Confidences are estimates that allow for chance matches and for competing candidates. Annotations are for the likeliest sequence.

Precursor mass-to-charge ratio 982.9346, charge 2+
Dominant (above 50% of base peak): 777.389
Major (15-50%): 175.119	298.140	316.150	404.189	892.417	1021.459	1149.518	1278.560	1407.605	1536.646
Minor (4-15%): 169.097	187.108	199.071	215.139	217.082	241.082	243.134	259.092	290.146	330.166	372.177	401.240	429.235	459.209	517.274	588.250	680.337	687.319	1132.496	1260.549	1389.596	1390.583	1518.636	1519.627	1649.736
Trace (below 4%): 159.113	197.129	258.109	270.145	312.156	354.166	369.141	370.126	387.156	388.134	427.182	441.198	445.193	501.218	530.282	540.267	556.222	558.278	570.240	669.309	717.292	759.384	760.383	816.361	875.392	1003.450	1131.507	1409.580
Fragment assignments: 175.119 (y(1)+ +R), 290.146 (y(2)+ +D), 404.189 (y(3)+ +N), 517.274 (y(4)+ +L), 680.337 (y(5)+ +Y), 777.389 (y(6)+ +P), 892.417 (y(7)+ +D), 1021.459 (y(8)+ +E), 1149.518 (y(9)+ +Q), 1278.560 (y(10)+ +E), 1407.605 (y(11)+ +E), 1536.646 (y(12)+ +E), 1649.736 (y(13)+ +I), 187.108 (b(2)+ +VS), 316.150 (b(3)+ +E), 429.235 (b(4)+ +I), 558.278 (b(5)+ +E), 687.319 (b(6)+ +E), 816.361 (b(7)+ +E), 759.384 (y(6)-H2O+), 875.392 (y(7)-NH3+), 1003.450 (y(8)-H2O+), 1131.507 (y(9)-H2O+), 1132.496 (y(9)-NH3+), 1260.549 (y(10)-H2O+), 1389.596 (y(11)-H2O+), 1390.583 (y(11)-NH3+), 1518.636 (y(12)-H2O+), 1519.627 (y(12)-NH3+), 169.097 (b(2)-H2O+), 298.140 (b(3)-H2O+), 540.267 (b(5)-H2O+), 669.309 (b(6)-H2O+), 159.113 (a(2)+), 401.240 (a(4)+), 530.282 (a(5)+), 199.071 (int SE-H2O), 215.139 (int EI-CO), 217.082 (int SE), 241.082 (int EE-H2O), 243.134 (int EI), 258.109 (int EQ), 259.092 (int EE), 312.156 (int SEI-H2O), 330.166 (int SEI), 354.166 (int EIE-H2O), 370.126 (int EEE-H2O), 372.177 (int EIE), 388.134 (int EEE), 459.209 (int SEIE), 501.218 (int EIEE)
Possible peptides: {"VSEIEEEQEDPYLNDR": "high"}
Mods: none | Chemical formula: C82H125N21O35 | Bond coverage: 14 of 15 | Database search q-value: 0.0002 | Observed mass: 1963.855 Da

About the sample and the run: Recorded for this sample: strain: H9c2. Proteins were subjected to digestion with trypsin. The spectra were recorded with HCD fragmentation.